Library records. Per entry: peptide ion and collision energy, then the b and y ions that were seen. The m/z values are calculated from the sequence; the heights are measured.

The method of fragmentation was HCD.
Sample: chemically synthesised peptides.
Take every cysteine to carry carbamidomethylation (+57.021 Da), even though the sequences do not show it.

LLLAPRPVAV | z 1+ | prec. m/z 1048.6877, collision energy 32
[227.175,2542] b2
[340.259,3306] b3
[385.245,5850] y4
[411.297,1752] b4
[508.349,278] b5
[638.398,4651] y6
[664.450,10000] b6
[709.436,1858] y7
[761.503,196] b7
[822.520,767] y8
[860.572,739] b8
[931.609,2554] b9

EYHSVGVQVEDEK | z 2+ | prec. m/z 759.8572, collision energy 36
[147.113,8755] y1
[276.155,6079] y2
[391.182,2432] y3
[430.172,10000] b3
[517.204,2032] b4
[520.225,5034] y4
[613.804,2114] y11^2+
[619.293,2563] y5
[747.352,3208] y6
[772.362,3494] b7
[900.421,2108] b8
[903.442,5562] y8
[1002.510,4177] y9
[1089.542,6831] y10

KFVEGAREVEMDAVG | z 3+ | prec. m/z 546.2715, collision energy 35
[175.108,2318] y2
[276.171,866] b2
[375.239,638] b3
[459.246,376] b8^2+
[504.282,372] b4
[508.780,955] b9^2+
[561.303,156] b5
[573.301,3694] b10^2+
[632.340,108] b6
[638.821,1296] b11^2+
[696.335,10000] b12^2+
[731.853,2737] b13^2+
[917.484,115] b8
[1016.552,114] b9
[1145.595,255] b10
[1391.662,74] b12

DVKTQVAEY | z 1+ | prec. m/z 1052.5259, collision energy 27
[343.198,1301] b3
[444.245,2822] b4
[481.229,892] y4
[572.304,5938] b5
[609.288,750] y5
[671.372,10000] b6
[710.336,1144] y6
[742.409,6011] b7
[838.430,3293] y7
[871.452,7861] b8
[937.499,2556] y8

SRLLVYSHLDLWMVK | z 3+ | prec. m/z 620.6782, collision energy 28
[147.113,6709] y1
[246.181,2920] y2
[377.222,1234] y3
[410.240,860] b7^2+
[478.769,5322] b8^2+
[521.281,3401] y8^2+
[535.311,3008] b9^2+
[564.797,825] y9^2+
[569.377,1869] b5
[592.825,6411] b10^2+
[646.329,850] y10^2+
[649.367,10000] b11^2+
[676.385,1547] y5
[732.440,2532] b6
[742.406,8906] b12^2+
[752.405,1034] y12^2+
[791.412,5063] y6
[807.927,7964] b13^2+
[819.472,5771] b7
[857.461,2585] b14^2+
[904.496,5898] y7
[956.531,1531] b8
[1041.555,2065] y8

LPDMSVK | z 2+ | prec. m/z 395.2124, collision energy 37
[147.113,8032] y1
[211.144,645] b2
[246.181,4260] y2
[326.171,325] b3
[333.213,5737] y3
[338.670,3804] y6^2+
[464.254,7285] y4
[544.244,118] b5
[579.281,10000] y5
[676.333,4736] y6

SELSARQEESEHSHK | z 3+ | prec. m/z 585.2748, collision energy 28
[147.113,473] y1
[217.082,4404] b2
[330.166,743] b3
[362.672,394] y6^2+
[371.204,250] y3
[427.194,392] y7^2+
[451.222,187] b8^2+
[508.263,392] y4
[515.744,202] b9^2+
[637.305,181] y5
[669.313,1107] y11^2+
[712.829,6758] y12^2+
[724.337,435] y6
[735.826,308] b13^2+
[769.371,10000] y13^2+
[804.356,646] b14^2+
[833.893,399] y14^2+
[853.380,295] y7
[901.437,259] b8
[1030.480,243] b9

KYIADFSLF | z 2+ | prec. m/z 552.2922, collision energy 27
[166.086,10000] y1
[279.170,1943] y2
[292.166,187] b2
[366.202,208] y3
[369.695,67] b6^2+
[405.250,709] b3
[413.211,272] b7^2+
[476.287,547] b4
[513.271,125] y4
[591.314,1063] b5
[738.382,1438] b6
[825.414,6587] b7
[938.498,7500] b8

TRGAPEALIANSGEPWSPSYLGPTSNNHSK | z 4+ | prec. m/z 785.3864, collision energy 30
[147.113,984] y1
[234.145,481] y2
[342.177,1063] b7^2+
[386.215,529] b4
[398.719,3208] b8^2+
[442.715,575] y8^2+
[455.261,1382] b9^2+
[471.225,765] y9^2+
[591.317,1241] b12^2+
[599.290,612] y5
[609.299,472] y11^2+
[612.310,1689] b6
[683.347,6060] b7
[684.349,1611] b14^2+
[686.322,627] y6
[701.341,1202] y13^2+
[744.857,1050] y14^2+
[787.369,1263] y7
[796.431,10000] b8
[837.897,610] y15^2+
[869.431,587] b17^2+
[884.422,2476] y8
[886.424,3711] y16^2+
[909.515,2338] b9
[941.444,5288] y9
[950.945,505] y17^2+
[979.456,673] y18^2+
[980.552,1372] b10
[1022.972,462] y19^2+
[1054.528,1807] y10
[1384.667,523] b27^2+
[1401.676,2917] y13
[1488.708,850] y14